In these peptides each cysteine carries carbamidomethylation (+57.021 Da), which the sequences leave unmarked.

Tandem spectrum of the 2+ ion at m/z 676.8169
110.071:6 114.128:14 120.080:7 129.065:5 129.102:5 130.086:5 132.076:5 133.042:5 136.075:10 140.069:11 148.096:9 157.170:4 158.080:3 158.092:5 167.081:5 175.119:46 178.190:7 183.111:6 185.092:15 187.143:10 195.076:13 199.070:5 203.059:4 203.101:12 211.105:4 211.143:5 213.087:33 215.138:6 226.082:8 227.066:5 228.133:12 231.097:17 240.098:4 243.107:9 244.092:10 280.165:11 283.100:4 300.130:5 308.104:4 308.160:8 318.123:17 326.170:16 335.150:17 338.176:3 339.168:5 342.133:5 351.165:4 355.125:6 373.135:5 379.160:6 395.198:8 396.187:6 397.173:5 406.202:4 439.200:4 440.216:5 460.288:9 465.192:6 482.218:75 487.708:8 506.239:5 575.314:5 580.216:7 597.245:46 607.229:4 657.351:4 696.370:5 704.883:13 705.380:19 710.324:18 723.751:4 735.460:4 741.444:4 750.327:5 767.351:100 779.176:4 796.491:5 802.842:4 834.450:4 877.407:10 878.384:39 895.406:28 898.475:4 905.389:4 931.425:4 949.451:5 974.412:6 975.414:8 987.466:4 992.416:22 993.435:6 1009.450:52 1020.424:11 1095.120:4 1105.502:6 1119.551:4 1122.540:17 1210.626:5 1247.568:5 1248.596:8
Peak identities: 120.08 imm. F, 133.04 imm. C(cam), 158.09 y1-NH3, 175.12 y1, 187.14 internal TL-CO, 203.10 a2, 213.09 b2-H2O, 215.14 internal TL, 228.13 internal LN, 231.10 b2, 243.11 internal NQ, 300.13 internal NQG, 308.10 internal FC, 318.12 y2-NH3, 326.17 b3-H2O, 335.15 y2, 439.20 y7-H2O^2, 440.22 b4-H2O, 465.19 y3-NH3, 482.22 y3, 580.22 y4-NH3, 597.25 y4, 710.32 y5, 750.33 y6-NH3, 767.35 y6, 877.41 y7-H2O, 878.38 y7-NH3, 895.41 y7, 992.42 y8-NH3, 1009.45 y8, 1105.50 y9-NH3, 1122.54 y9
First choice: ETLNQGLDFCR
Match confidence: high
Runners-up: none found
Mods: only the fixed ones
Molecular formula: C56H89N17O20S
Precursor error: +0.1 ppm
Cleavages seen: 9 of 10
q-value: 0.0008
From protein: Lanosterol synthase (Lss, Q8BLN5)
Residues: 559-569

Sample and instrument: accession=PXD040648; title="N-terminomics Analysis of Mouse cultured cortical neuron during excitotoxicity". Species: Mus musculus. Sample conditions: strain: C57BL/6; material: primary cortical neurons (embryonic, 7 days in vitro); medium: neurobasal medium with B27; extract: N-terminal peptide enrichment (TAILS); fraction: fraction 1. Proteins were cut into peptides with trypsin. Instrument: LTQ Orbitrap; fragmentation: HCD.